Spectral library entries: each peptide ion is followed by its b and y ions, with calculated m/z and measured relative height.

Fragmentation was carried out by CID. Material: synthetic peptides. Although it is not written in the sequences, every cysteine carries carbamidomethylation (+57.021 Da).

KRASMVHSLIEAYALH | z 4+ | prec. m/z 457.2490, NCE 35
[143.105] 1 b2++ / [148.429] 1 b4+++
[156.077] 18 y1 / [170.603] 1 y3++
[222.140] 1 b4++ / [225.132] 1 b6+++
[252.134] 18 y4++ / [269.161] 10 y2
[285.203] 1 b2 / [287.653] 16 y5++
[287.660] 16 b5++ / [299.829] 2 b8+++
[337.194] 1 b6++ / [337.524] 17 b9+++
[340.198] 37 y3 / [352.174] 3 y6++
[356.240] 1 b3 / [375.218] 26 b10+++
[405.724] 6 b7++ / [418.228] 100 y11+++
[418.233] 100 b11+++ / [441.912] 64 b12+++
[443.272] 5 b4 / [449.240] 7 b8++
[461.908] 1 y12+++ / [465.258] 1 y8++
[490.919] 9 y13+++ / [503.261] 54 y4
[505.782] 70 b9++ / [508.774] 2 y9++
[514.598] 1 y14+++ / [519.945] 5 b14+++
[557.640] 3 b15+++ / [562.324] 57 b10++
[566.631] 1 y15+++ / [574.298] 45 y5
[574.313] 45 b5 / [577.304] 1 y10++
[626.838] 73 y11++ / [626.845] 73 b11++
[662.364] 66 b12++ / [673.381] 1 b6
[692.358] 1 y12++ / [703.341] 23 y6
[735.874] 1 y13++ / [743.895] 5 b13++
[771.393] 1 y14++ / [779.414] 6 b14++
[810.440] 1 b7 / [816.425] 5 y7
[849.443] 1 y15++ / [897.472] 1 b8
[1010.556] 1 b9

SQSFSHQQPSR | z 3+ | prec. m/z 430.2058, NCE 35
[175.119] 1 y1 / [180.106] 1 y3++
[216.098] 12 b2 / [244.135] 1 y4++
[262.151] 1 y2 / [303.130] 1 b3
[308.164] 1 y5++ / [337.648] 1 b6++
[359.204] 3 y3 / [376.694] 1 y6++
[401.678] 2 b7++ / [420.210] 3 y7++
[450.198] 1 b4 / [465.707] 1 b8++
[487.262] 1 y4 / [493.744] 16 y8++
[537.260] 100 y9++ / [601.289] 1 y10++
[615.321] 1 y5 / [674.289] 1 b6
[752.380] 1 y6 / [802.348] 1 b7
[839.412] 1 y7 / [930.406] 1 b8

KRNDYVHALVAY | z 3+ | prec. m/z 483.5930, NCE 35
[182.081] 23 y1 / [200.127] 1 b3++
[253.118] 10 y2 / [257.640] 1 b4++
[285.203] 1 b2 / [337.187] 1 y6++
[339.172] 1 b5++ / [352.187] 1 y3
[399.246] 1 b3 / [457.236] 2 b7++
[465.271] 4 y4 / [468.253] 5 y8++
[492.754] 1 b8++ / [514.273] 1 b4
[525.766] 1 y9++ / [536.308] 1 y5
[549.296] 8 b9++ / [598.830] 33 b10++
[634.349] 100 b11++ / [660.838] 1 y11++
[673.367] 1 y6 / [677.337] 1 b5
[772.435] 1 y7 / [776.405] 1 b6
[913.464] 1 b7 / [935.499] 1 y8
[984.501] 1 b8

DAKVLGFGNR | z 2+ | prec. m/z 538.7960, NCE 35
[175.119] 1 y1 / [187.071] 1 b2
[289.162] 1 y2 / [315.166] 12 b3
[332.182] 1 y6++ / [346.183] 7 y3
[366.208] 1 b7++ / [381.716] 1 y7++
[414.235] 48 b4 / [445.764] 46 y8++
[451.740] 1 b9++ / [481.283] 89 y9++
[493.252] 9 y4 / [527.319] 29 b5
[550.273] 63 y5 / [584.340] 4 b6
[663.357] 100 y6 / [731.409] 5 b7
[762.426] 57 y7 / [788.430] 1 b8
[890.521] 2 y8 / [902.473] 1 b9